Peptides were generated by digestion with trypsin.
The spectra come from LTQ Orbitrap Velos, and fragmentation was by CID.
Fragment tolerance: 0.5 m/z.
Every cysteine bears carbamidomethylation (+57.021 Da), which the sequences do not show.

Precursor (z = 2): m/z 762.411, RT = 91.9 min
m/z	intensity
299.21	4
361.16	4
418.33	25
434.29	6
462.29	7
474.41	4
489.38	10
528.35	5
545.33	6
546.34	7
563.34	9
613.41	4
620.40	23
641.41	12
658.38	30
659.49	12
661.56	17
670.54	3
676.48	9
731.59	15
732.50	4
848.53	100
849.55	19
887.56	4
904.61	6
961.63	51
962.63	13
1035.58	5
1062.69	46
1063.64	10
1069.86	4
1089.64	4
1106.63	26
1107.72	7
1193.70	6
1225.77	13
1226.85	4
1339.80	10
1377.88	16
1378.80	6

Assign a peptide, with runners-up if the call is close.
ALNYTIVEMASLAK
Chance of being right: 99%
Other candidates: none

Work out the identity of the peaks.
y8 = 848.53 | y9 = 961.63 | y10 = 1062.69 | b6-18 = 658.38 | b10 = 1106.63 | y4 = 418.33 | y6 = 620.40 | y8 iso1 = 849.55 | y12-18^2 = 661.56 | b13 = 1377.88 | y9 iso1 = 962.63 | y11 = 1225.77 | y10 iso1 = 1063.64 | y12 = 1339.80 | y5 = 489.38 | b6 = 676.48 | b5 = 563.34 | b5-17 = 546.34 | b10 iso1 = 1107.72 | b4 = 462.29 | b11 = 1193.70 | b8 = 904.61 | b5-18 = 545.33 | b13 iso1 = 1378.80 | a4 = 434.29 | b9 = 1035.58 | b3 = 299.21 | b10-17 = 1089.64 | y11^2 = 613.41 | b8-17 = 887.56 | y11 iso1 = 1226.85 | y12^2 = 670.54

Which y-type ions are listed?
y4, y5, y6, y8, y9, y10, y11 and y12.

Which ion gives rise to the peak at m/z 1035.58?
The ion at m/z 1035.58 is b9, corresponding to the first 9 residues (ALNYTIVEM), charge 1+.

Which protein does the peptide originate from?
Adenine phosphoribosyltransferase (apt, Q601D6, Mesomycoplasma hyopneumoniae), residues 34 to 47.